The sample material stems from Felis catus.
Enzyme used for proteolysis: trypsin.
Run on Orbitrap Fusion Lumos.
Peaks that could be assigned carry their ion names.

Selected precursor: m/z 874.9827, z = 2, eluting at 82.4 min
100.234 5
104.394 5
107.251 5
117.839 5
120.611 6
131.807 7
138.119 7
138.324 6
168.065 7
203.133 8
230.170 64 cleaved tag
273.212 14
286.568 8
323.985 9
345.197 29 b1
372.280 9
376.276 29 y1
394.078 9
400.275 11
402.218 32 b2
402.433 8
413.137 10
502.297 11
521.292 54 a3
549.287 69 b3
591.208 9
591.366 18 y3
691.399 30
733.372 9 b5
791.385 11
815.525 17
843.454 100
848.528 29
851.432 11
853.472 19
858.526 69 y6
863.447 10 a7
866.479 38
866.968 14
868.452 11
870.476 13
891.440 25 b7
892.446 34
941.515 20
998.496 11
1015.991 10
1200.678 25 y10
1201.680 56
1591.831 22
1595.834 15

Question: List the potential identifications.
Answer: (tmt)-DGFPSGTPGLNTK(tmt), secure, 99%

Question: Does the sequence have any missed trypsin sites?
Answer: Zero missed sites.

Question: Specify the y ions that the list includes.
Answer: y1, y3, y6 and y10.